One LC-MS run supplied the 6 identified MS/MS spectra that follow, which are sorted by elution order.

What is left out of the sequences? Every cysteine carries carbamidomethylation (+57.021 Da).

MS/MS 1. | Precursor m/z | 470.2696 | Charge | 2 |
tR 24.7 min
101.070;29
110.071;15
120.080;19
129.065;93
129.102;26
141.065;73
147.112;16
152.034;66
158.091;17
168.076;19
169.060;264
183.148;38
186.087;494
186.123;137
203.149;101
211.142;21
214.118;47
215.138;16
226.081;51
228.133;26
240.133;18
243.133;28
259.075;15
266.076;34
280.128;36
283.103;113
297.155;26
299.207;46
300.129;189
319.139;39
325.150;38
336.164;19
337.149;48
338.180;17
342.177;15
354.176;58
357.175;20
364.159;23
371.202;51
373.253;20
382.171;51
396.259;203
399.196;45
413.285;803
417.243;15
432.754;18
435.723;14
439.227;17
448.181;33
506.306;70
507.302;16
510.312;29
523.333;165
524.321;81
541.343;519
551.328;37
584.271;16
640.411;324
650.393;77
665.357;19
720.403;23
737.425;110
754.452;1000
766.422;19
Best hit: GQNVQPIR(+28.03) - 90%
Modifications: dimethylation on R8 | Molecular formula: C40H70N14O12 | Precursor error: -5.4 ppm
Peak identities:
- 101.07: immonium Q
- 158.09: a_2+
- 168.08: b_2-H2O+
- 169.06: b_2-NH3+
- 183.15: internal-PI-CO
- 186.09: b_2+
- 186.12: y_1-NH3+
- 203.15: y_1+
- 211.14: internal-PI
- 214.12: internal-NV
- 228.13: internal-VQ
- 283.10: b_3-NH3+
- 299.21: y_2-NH3+
- 300.13: b_3+
- 342.18: internal-QNV
- 371.20: a_4+
- 382.17: b_4-NH3+
- 396.26: y_3-NH3+
- 399.20: b_4+
- 413.29: y_3+
- 439.23: internal-NVQP
- 523.33: y_4-H2O+
- 524.32: y_4-NH3+
- 541.34: y_4+
- 640.41: y_5+
- 737.43: y_6-NH3+
- 754.45: y_6+

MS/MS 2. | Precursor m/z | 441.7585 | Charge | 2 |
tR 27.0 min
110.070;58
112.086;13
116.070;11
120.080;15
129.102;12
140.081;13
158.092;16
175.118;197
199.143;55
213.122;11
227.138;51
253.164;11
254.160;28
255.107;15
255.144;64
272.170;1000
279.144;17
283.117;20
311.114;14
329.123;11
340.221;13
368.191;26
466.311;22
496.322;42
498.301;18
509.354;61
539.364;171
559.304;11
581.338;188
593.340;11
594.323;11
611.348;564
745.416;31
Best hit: (+26.02)-SLLRDPR - 85%; alternatively anything else - 15%
Modifications: an acetaldehyde adduct on the N-terminus | Precursor error: -6.6 ppm
Peak identities:
- 112.09: immonium R-NH3
- 158.09: y_1-NH3+
- 175.12: y_1+
- 199.14: a_2+
- 227.14: b_2+
- 254.16: y_2-H2O+
- 255.14: y_2-NH3+
- 272.17: y_2+
- 340.22: b_3+
- 496.32: b_4+
- 498.30: internal-LLRD
- 593.34: b_5-H2O+
- 594.32: b_5-NH3+
- 611.35: b_5+

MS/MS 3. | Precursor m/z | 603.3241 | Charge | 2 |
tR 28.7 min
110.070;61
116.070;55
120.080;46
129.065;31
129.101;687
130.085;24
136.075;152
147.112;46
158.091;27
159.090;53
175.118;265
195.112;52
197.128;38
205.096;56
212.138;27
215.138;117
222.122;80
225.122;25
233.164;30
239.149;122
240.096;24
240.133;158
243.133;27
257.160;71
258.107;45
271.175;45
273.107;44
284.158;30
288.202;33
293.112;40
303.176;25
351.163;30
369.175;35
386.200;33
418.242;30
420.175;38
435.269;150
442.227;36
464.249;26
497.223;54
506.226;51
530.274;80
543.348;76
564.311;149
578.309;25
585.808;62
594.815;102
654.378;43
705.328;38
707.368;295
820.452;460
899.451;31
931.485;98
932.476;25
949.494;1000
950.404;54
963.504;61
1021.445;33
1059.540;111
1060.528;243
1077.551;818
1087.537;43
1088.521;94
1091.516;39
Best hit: KQELE(+14.02)EFIR - 90%
Modifications: methylation on E5 | Molecular formula: C54H88N14O17 | Precursor error: -9.6 ppm
Peak identities:
- 120.08: immonium F
- 158.09: y_1-NH3+
- 175.12: y_1+
- 215.14: internal-EL-CO
- 225.12: internal-EL-H2O
- 239.15: b_2-H2O+
- 240.10: internal-QE-H2O
- 240.13: b_2-NH3+
- 243.13: internal-EL
- 257.16: b_2+
- 258.11: internal-QE
- 271.18: y_2-NH3+
- 273.11: internal-E(+14.02)E
- 288.20: y_2+
- 369.18: b_3-NH3+
- 386.20: b_3+
- 418.24: y_3-NH3+
- 420.18: internal-E(+14.02)EF
- 435.27: y_3+
- 530.27: y_8-H2O++
- 564.31: y_4+
- 594.82: precursor-NH3++
- 707.37: y_5+
- 820.45: y_6+
- 931.49: y_7-H2O+
- 949.49: y_7+
- 1059.54: y_8-H2O+
- 1060.53: y_8-NH3+
- 1077.55: y_8+

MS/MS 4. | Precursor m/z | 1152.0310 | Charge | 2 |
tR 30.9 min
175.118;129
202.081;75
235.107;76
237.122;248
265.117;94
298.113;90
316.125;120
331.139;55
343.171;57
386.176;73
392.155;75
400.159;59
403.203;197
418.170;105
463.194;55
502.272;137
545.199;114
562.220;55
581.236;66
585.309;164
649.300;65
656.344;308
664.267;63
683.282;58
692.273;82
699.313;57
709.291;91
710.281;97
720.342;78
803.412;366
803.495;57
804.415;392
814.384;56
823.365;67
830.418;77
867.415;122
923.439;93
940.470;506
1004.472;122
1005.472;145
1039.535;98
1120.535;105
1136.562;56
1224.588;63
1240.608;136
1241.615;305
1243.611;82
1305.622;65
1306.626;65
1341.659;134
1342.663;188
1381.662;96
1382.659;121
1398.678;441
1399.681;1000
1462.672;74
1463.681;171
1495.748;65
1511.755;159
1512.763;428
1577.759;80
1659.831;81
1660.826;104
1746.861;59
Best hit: TYGGNSFIGTSNVHFAM(+15.99)VNNR as its M+1 isotope - 90%
Modifications: oxidation on M17 | Molecular formula: C99H148N30O32S
Peak identities:
- 175.12: y_1+
- 237.12: a_2+
- 265.12: b_2+
- 386.18: y_3-NH3+
- 403.20: y_3+
- 502.27: y_4+
- 562.22: b_6-H2O+
- 585.31: y_5-CH4SO+
- 649.30: y_5+
- 656.34: y_6-CH4SO+
- 709.29: b_7-H2O+
- 710.28: b_7-NH3+
- 720.34: y_6+
- 803.41: y_7-CH4SO+
- 804.42: y_7-CH4SO+ isotope
- 823.37: b_8-NH3+
- 867.42: y_7+
- 940.47: y_8-CH4SO+
- 1004.47: y_8+
- 1005.47: y_8+ isotope
- 1039.54: y_9-CH4SO+
- 1240.61: y_11-CH4SO+
- 1241.62: y_11-CH4SO+ isotope
- 1341.66: y_12-CH4SO+
- 1342.66: y_12-CH4SO+ isotope
- 1398.68: y_13-CH4SO+
- 1399.68: y_13-CH4SO+ isotope
- 1462.67: y_13+
- 1463.68: y_13+ isotope
- 1511.76: y_14-CH4SO+
- 1512.76: y_14-CH4SO+ isotope

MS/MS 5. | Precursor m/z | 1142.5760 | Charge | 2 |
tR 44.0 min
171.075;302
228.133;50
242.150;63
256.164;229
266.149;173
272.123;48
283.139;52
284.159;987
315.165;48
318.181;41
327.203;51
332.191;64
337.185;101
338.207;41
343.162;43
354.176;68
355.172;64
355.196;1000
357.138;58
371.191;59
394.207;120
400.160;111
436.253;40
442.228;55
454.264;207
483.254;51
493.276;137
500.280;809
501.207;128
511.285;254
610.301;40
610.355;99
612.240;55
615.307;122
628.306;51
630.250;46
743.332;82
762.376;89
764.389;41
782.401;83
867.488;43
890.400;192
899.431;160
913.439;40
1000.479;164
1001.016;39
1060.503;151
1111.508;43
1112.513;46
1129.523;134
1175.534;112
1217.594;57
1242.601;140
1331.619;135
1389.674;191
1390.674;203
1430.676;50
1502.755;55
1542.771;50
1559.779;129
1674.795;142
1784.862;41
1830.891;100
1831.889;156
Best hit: (+42.01)-AGIAVGVDGIFIETHFDPANAK - 85%; alternatively anything else - 15%
Modifications: acetylation on the N-terminus | Molecular formula: C104H158N26O32 | Precursor error: -7.0 ppm
Peak identities:
- 171.08: b_2+
- 228.13: internal-AVG
- 242.15: internal-GIA
- 256.16: a_3+
- 266.15: b_3-H2O+
- 272.12: internal-GVD
- 283.14: internal-PAN
- 284.16: b_3+
- 315.17: y_3-NH3+
- 318.18: internal-GIF
- 327.20: a_4+
- 332.19: y_3+
- 337.19: b_4-H2O+
- 354.18: internal-PANA
- 355.20: b_4+
- 371.19: internal-VGVD
- 400.16: internal-HFD
- 436.25: b_5-H2O+
- 454.26: b_5+
- 483.25: y_5-NH3+
- 493.28: b_6-H2O+
- 500.28: y_5+
- 501.21: internal-THFD
- 511.29: b_6+
- 610.36: b_7+
- 615.31: y_6+
- 762.38: y_7+
- 764.39: b_9-H2O+
- 782.40: b_9+
- 899.43: y_8+
- 1000.48: y_9+
- 1111.51: y_10-H2O+
- 1112.51: y_10-H2O+ isotope
- 1129.52: y_10+
- 1242.60: y_11+
- 1389.67: y_12+
- 1390.67: y_12+ isotope
- 1502.76: y_13+
- 1559.78: y_14+
- 1674.80: y_15+
- 1784.86: b_17+
- 1830.89: y_17+
- 1831.89: y_17+ isotope

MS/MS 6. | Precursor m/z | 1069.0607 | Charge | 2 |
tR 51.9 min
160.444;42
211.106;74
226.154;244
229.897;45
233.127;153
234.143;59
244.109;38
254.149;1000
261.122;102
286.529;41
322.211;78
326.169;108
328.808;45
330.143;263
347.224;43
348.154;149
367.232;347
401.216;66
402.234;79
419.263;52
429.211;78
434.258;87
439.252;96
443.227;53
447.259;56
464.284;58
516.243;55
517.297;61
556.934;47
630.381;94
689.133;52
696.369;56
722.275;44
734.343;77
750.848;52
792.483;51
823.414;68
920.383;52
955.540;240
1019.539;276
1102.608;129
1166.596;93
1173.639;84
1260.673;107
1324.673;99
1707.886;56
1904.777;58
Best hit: (+26.02)-INLPYSVSAFPVELM(+15.99)SLSK - 90%
Modifications: an acetaldehyde adduct on the N-terminus and oxidation on M15 | Precursor error: -5.1 ppm
Peak identities:
- 226.15: a_2+
- 233.13: internal-PY-CO
- 234.14: y_2+
- 254.15: b_2+
- 261.12: internal-PY
- 326.17: internal-PVE
- 330.14: internal-PYS-H2O
- 347.22: y_3+
- 348.15: internal-PYS
- 367.23: b_3+
- 434.26: y_4+
- 439.25: internal-PVEL
- 447.26: b_4-NH3+
- 464.28: b_4+
- 517.30: y_5-CH4SO+
- 630.38: y_6-CH4SO+
- 696.37: b_6-H2O+
- 823.41: y_7+
- 955.54: y_9-CH4SO+
- 1019.54: y_9+
- 1102.61: y_10-CH4SO+
- 1166.60: y_10+
- 1173.64: y_11-CH4SO+
- 1260.67: y_12-CH4SO+
- 1324.67: y_12+

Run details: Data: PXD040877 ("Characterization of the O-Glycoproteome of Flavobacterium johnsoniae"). Organism(s): Flavobacterium johnsoniae UW101. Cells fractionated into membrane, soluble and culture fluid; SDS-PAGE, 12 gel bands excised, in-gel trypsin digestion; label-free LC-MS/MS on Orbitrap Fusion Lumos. Sample details: strain: UW101; material: soluble fraction; extract: SDS-PAGE gel bands, trypsin digest. Proteolysis was carried out with trypsin. MS instrument: Orbitrap Fusion Lumos.